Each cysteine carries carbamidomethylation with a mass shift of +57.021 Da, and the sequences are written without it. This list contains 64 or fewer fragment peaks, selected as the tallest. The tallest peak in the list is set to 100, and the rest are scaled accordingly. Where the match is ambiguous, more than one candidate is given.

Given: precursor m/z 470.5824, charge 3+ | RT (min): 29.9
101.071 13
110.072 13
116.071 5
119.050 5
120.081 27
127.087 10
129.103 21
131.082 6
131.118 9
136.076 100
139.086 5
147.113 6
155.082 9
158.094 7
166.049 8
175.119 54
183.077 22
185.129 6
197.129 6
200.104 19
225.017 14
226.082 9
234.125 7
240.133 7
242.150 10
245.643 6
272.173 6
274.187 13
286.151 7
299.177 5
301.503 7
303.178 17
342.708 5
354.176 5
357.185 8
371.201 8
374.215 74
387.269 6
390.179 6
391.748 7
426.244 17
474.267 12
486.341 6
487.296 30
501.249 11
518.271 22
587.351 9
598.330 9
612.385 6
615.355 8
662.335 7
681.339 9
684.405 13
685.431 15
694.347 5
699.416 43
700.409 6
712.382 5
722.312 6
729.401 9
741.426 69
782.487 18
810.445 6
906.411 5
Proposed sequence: KQNFYNQLAQR
Confidence: 0.99
Elemental formula: C62H96N20O18; Theoretical neutral mass: 1408.7211 Da; Error: +3.0 ppm; Intensity explained: 49%; Cleavages seen: 8 of 10; From protein: LLM class F420-dependent oxidoreductase (OGH68_07025, A0ABY6I5U7); Taxon: Streptomyces peucetius; Residues the ladder does not order: K1-N3
Peak annotations: imm Y (136.076); y3 (374.215); y1 (175.119); y4 (487.296); imm F (120.081); b4 (518.271); y2 (303.178); imm Q (101.071); b4-NH3 (501.249); int(QL) (242.150); y6 (729.401); y5-NH3 (598.330); b5 (681.339); y5 (615.355); y3-NH3 (357.185); b3 (371.201); y2-NH3 (286.151); b2-NH3 (240.133); y1-NH3 (158.094); int(QNF) (390.179); int(LA) (185.129); b3-NH3 (354.176); b7-NH3 (906.411); y6-NH3 (712.382)
Looks chimeric with: AQGPLAEVR (2+, m/z 470.77): b2 (200.104); y2 (274.187); y4 (474.267); y5 (587.351); y6 (684.405); y7 (741.426)

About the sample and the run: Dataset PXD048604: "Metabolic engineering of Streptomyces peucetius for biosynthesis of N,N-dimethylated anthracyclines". Organism of origin: Streptomyces peucetius subsp. caesius. Enzyme used for proteolysis: trypsin. The instrument in this experiment was Q Exactive HF; ions were fragmented by HCD.